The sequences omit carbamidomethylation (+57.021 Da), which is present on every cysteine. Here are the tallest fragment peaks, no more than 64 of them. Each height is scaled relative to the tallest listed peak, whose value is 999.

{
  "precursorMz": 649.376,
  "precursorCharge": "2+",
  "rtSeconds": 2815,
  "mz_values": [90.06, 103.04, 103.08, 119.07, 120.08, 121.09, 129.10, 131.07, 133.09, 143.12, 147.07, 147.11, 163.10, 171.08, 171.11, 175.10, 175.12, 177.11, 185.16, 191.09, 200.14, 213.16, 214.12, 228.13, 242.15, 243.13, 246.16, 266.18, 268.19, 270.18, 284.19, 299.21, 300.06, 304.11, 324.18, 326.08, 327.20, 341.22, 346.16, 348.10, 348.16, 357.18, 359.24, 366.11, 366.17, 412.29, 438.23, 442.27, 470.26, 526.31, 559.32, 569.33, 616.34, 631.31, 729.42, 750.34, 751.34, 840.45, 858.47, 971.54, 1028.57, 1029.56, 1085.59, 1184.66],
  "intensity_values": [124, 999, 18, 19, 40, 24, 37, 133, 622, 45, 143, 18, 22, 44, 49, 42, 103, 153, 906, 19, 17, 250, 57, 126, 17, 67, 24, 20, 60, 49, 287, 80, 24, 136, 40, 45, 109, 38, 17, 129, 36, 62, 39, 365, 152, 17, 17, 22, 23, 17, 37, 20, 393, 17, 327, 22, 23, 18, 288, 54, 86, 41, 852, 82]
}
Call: IVGGLELGAELAR
Confidence: 0.99
Close rivals: nothing close
Theoretical neutral mass: 1296.7402 Da
Backbone bonds with an ion: 11 of 12
From protein: Flagellar motor protein (MXAN_4440, Q1D412)
Residues: 1126-1138
Organism: Myxococcus xanthus
Measured neutral mass: 1296.737 Da
Order taken from the database: A9-E10
Matched peaks: 143.12 = internal GL-CO; 171.11 = internal GL; 175.12 = y1+; 185.16 = a2+; 213.16 = b2+; 214.12 = internal VGG; 228.13 = internal GGL; 242.15 = internal LGA; 243.13 = internal LE; 246.16 = y2+; 270.18 = b3+; 299.21 = a4+; 327.20 = b4+; 357.18 = internal GGLE; 359.24 = y3+; 559.32 = y5+; 569.33 = b6+; 616.34 = y6+; 729.42 = y7+; 840.45 = y8-H2O+; 858.47 = y8+; 971.54 = y9+; 1028.57 = y10+; 1085.59 = y11+; 1184.66 = y12+

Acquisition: Taxonomy: Myxococcus xanthus DK 1622. Digested with trypsin. Instrument = Q Exactive.